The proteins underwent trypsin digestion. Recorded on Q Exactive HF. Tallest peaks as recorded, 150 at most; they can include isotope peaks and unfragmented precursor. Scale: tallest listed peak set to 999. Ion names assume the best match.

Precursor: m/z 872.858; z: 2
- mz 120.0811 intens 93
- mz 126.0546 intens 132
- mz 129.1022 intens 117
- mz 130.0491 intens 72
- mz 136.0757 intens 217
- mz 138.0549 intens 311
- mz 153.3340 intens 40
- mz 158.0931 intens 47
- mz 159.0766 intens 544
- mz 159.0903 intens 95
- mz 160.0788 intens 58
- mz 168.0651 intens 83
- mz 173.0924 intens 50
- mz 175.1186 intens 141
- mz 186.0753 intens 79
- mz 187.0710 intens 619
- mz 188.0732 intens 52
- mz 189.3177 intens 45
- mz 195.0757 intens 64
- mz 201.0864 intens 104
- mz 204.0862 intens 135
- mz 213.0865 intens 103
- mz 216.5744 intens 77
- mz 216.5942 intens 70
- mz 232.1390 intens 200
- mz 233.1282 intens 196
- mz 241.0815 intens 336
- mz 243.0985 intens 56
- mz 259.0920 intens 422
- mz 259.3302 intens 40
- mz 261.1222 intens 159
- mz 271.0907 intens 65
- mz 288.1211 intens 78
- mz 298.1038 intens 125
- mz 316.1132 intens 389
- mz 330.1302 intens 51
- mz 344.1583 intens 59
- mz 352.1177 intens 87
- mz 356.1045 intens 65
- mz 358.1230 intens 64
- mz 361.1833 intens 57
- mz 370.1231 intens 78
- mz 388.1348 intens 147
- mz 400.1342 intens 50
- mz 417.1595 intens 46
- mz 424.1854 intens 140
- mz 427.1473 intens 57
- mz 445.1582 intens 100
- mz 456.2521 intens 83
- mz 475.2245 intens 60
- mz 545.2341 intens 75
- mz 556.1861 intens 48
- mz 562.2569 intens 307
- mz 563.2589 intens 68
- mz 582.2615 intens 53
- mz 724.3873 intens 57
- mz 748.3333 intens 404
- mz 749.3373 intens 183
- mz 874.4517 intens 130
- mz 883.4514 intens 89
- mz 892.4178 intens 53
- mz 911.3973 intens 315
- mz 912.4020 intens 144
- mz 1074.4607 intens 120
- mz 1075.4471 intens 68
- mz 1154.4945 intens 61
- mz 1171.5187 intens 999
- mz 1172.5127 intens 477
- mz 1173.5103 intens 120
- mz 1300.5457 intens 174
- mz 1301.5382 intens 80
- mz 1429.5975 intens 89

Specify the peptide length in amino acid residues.
Residue count: 14.

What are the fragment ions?
mz,ion
175.1186,y1
232.1390,y2
361.1833,y3
475.2245,y4
562.2569,y5
748.3333,y6
911.3973,y7
1074.4607,y8
1171.5187,y9
1300.5457,y10
1429.5975,y11
187.0710,b2
316.1132,b3
445.1582,b4
158.0931,y1-NH3
344.1583,y3-NH3
545.2341,y5-NH3
1154.4945,y9-NH3
298.1038,b3-H2O
427.1473,b4-H2O
556.1861,b5-H2O
159.0766,a2
288.1211,a3
417.1595,a4
173.0924,internal AE-CO
201.0864,internal AE
233.1282,internal PY-CO
241.0815,internal EE-H2O
259.0920,internal EE
261.1222,internal PY
330.1302,internal AEE
370.1231,internal EEE-H2O
388.1348,internal EEE
424.1854,internal PYY
136.0757,Y immonium
159.0903,W immonium
160.0788,a2 M+1
188.0732,b2 M+1
563.2589,y5 M+1
749.3373,y6 M+1
912.4020,y7 M+1
1172.5127,y9 M+1
1173.5103,y9 M+2
1301.5382,y10 M+1

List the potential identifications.
DAEEEPYYWSNEGR (high, 99%)

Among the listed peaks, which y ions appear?
y1, y2, y3, y4, y5, y6, y7, y8, y9, y10 and y11.